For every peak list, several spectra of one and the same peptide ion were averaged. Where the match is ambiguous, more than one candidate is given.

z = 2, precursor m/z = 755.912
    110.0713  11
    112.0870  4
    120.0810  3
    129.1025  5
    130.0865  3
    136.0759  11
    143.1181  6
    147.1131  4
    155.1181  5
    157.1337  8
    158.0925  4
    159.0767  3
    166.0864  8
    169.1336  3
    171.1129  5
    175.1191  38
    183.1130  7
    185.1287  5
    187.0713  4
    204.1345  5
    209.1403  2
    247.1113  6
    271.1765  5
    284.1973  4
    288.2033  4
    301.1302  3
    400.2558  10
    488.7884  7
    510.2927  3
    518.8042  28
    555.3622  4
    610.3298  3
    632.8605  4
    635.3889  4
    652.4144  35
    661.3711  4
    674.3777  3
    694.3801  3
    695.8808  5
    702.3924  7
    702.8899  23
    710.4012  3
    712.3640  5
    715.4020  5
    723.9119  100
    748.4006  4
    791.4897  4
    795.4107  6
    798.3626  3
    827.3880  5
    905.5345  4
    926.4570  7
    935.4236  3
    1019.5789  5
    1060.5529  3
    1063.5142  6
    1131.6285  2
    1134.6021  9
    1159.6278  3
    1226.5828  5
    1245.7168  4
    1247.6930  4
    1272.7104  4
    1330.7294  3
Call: VM(+15.99)IDNNRPPAVLR, 0.99
Modifications: oxidation on M2
Calculated monoisotopic mass: 1509.8086 Da
Intensity explained: 57%
Backbone bonds with an ion: 6 of 12
Protein: Fructose-bisphosphate aldolase class 1 (fbaB, P0A991)
Species: Escherichia coli
Stretches of unproven order: V1-M2, I3-D4, N5-R7, P9-V11
Assigned peaks:
y1: 175.1191
y2: 288.2033
y5: 555.3622
y6: 652.4144
y9++: 518.8042
y11++: 632.8605
b2: 247.1113
y1-NH3: 158.0925
y2-NH3: 271.1765
y6-NH3: 635.3889
y7-NH3: 791.4897
y8-NH3: 905.5345
y9-NH3: 1019.5789
y9-NH3++: 510.2927
y10-NH3: 1134.6021
y11-NH3: 1247.6930
b2-CH4SO: 183.1130
b7-CH4SO: 795.4107
b10-CH4SO: 1060.5529
b11-CH4SO: 1159.6278
b12-CH4SO: 1272.7104
precursor-CH4SO++: 723.9119
internal-AVL: 284.1973
imm(R-NH3): 112.0870

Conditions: Organism: Escherichia coli. Fragmentation by HCD.